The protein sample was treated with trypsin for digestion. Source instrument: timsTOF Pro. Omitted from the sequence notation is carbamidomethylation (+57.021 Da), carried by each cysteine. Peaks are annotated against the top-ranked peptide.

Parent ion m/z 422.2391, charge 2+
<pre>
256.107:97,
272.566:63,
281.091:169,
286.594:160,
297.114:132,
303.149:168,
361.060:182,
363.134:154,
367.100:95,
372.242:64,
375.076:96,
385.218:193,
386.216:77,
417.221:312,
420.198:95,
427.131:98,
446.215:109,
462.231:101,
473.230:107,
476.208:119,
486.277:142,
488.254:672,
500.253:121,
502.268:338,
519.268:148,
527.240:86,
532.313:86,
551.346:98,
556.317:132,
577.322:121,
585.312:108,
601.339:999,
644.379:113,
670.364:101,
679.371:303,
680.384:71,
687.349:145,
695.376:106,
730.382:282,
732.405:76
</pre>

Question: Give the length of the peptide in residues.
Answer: The peptide is 7 residues long.

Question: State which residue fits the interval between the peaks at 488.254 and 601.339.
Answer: The interval measures 113.085 and matches leucine or isoleucine (L/I), residue mass 113.084.

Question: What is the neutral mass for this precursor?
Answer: Result 842.464 Da; calc: (m/z − 1.00728) × 2.

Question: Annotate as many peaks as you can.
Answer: y3 at 417.221 | y4 at 488.254 | y5 at 601.339 | y6 at 730.382

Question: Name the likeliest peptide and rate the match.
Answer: LELAQNR
Assignment confidence: confident
Other contenders: none found

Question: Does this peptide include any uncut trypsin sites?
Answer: No missed cleavages.

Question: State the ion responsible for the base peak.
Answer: Identity of m/z 601.339: y5 - the last 5 residues (LAQNR), charge 1+.

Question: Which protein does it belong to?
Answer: Outer membrane protein TolC (SAMN05444388_11041, A0A1M5SL23), residues 173 to 179.